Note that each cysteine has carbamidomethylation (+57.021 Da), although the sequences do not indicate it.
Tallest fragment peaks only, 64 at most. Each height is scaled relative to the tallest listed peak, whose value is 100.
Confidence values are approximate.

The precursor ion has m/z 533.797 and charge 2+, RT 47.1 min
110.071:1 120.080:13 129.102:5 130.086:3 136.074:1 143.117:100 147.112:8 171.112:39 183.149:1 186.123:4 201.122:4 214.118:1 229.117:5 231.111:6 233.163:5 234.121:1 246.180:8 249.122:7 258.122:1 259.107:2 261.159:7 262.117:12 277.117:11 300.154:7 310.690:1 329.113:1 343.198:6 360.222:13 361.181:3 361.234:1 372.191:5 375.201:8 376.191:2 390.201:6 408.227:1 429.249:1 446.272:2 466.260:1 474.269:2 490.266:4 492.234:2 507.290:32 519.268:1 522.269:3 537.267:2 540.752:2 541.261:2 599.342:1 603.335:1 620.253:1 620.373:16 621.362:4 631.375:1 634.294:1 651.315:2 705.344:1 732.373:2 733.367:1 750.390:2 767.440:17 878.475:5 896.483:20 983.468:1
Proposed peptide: AVEFIFNVK, probability 99%
Modified residues: none | Share of listed intensity explained: 89% | Cleavages seen: 7 of 8 | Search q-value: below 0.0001 | Order not fixed by the main ion series: A1-V2
Ion assignments: y1 = 147.112 | y2 = 246.180 | y3 = 360.222 | y4 = 507.290 | y5 = 620.373 | y5²⁺ = 310.690 | y6 = 767.440 | y7 = 896.483 | b2 = 171.112 | b3 = 300.154 | y1-H2O = 129.102 | y1-NH3 = 130.086 | y3-NH3 = 343.198 | y4-NH3 = 490.266 | y7-H2O = 878.475 | a2 = 143.117 | internal NV-CO = 186.123 | internal VE-CO = 201.122 | internal NV = 214.118 | internal VE = 229.117 | internal FI-CO = 233.163 | internal FN-CO = 234.121 | internal EF-CO = 249.122 | internal EF-H2O = 259.107 | internal FI = 261.159 | internal FN = 262.117 | internal EF = 277.117 | internal EFI-H2O = 372.191 | internal IFN = 375.201 | internal EFI = 390.201 | internal FIF = 408.227 | internal IFNV = 474.269 | internal FIFN = 522.269 | internal EFIF = 537.267 | imm. F = 120.080

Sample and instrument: Proteins were proteolysed with trypsin. Fragmentation: HCD; instrument: Orbitrap Exploris 480.